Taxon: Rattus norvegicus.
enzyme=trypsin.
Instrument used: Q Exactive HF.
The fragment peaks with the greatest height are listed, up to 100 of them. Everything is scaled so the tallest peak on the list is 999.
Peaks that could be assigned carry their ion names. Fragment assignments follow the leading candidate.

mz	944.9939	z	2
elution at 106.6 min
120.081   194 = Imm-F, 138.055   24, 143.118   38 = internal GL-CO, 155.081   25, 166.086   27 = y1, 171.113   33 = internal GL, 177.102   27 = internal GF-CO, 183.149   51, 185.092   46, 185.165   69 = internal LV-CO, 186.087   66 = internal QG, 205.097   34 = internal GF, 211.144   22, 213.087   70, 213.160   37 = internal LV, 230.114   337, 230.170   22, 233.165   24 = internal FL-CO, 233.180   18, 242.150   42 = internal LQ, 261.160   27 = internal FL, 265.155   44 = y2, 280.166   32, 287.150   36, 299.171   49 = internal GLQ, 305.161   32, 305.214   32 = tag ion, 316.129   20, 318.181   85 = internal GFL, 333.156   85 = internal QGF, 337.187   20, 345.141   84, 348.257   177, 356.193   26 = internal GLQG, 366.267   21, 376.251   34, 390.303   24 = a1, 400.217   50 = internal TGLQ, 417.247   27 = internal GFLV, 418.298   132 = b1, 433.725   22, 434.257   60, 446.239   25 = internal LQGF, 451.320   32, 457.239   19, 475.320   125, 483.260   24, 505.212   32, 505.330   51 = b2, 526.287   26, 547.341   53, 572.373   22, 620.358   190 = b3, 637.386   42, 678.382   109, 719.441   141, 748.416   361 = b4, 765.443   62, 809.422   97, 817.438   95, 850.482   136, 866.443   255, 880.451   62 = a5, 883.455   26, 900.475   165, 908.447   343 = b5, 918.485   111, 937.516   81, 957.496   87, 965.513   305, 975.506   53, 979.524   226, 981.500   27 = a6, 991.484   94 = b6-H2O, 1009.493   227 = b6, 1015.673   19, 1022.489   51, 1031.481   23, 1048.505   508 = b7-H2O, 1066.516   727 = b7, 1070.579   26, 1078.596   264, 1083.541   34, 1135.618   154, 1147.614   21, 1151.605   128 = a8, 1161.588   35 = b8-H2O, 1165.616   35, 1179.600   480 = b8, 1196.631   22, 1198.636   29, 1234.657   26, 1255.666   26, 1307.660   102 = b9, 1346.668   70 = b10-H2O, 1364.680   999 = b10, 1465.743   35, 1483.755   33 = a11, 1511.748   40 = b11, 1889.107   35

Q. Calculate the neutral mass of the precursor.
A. (m/z − 1.00728) × 2 = 1887.973 Da.

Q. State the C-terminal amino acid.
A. F, that is, phenylalanine.

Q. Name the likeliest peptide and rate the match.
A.
1. [+304.2071]-LSDQC[+57.0215]TGLQGFLVF | 99%

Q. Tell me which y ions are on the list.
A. y1 and y2.

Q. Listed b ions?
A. b1, b2, b3, b4, b5, b6, b7, b8, b9, b10 and b11.